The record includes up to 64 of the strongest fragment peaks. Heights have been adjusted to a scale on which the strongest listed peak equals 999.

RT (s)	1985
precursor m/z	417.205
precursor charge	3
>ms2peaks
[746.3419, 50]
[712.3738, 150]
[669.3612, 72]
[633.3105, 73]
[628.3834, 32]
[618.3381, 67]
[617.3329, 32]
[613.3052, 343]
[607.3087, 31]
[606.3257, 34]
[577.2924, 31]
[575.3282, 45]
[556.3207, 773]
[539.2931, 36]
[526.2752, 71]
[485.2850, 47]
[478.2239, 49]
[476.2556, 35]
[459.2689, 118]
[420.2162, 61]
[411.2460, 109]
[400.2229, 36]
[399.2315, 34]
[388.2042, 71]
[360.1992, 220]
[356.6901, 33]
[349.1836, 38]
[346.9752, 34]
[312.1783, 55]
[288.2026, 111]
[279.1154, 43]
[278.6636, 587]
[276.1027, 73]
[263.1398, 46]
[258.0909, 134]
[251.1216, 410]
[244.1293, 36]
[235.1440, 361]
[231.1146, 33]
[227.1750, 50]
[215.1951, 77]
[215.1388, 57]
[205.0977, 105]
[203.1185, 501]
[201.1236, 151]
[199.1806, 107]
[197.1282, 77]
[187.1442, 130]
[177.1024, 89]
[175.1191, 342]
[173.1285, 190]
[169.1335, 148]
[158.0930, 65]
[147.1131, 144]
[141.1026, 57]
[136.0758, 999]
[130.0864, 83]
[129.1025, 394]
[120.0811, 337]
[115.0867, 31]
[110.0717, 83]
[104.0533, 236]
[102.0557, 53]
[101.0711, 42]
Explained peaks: 175.1191 y1 +R | 312.1783 y2 +H | 411.2460 y3 +V | 526.2752 y4 +D | 613.3052 y5 +S | 712.3738 y6 +V | 356.6901 y6 2+ | 263.1398 b2 +YV | 158.0930 y1-NH3 | 235.1440 a2 | 244.1293 internal VGS | 258.0909 internal GSM-H2O | 276.1027 internal GSM | 104.0533 immonium M | 110.0717 immonium H | 136.0758 immonium Y
Peptide candidates:
1) YVGSMVSDVHR - 99%
Modified residues: none
Theoretical neutral mass: 1248.5921 Da
Bonds covered: 7 of 10
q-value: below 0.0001
Organism: Ectocarpus siliculosus
Precursor neutral mass: 1248.593 Da

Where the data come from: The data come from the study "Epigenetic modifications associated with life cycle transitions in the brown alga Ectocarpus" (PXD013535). This sample is of Ectocarpus siliculosus origin. Recorded for this sample: strain: Ec32; material: histones from isolated nuclei; extract: acid-extracted histones, SDS-PAGE gel band, protease digest. The proteins were cleaved with trypsin. Acquisition: HCD on Q Exactive HF-X.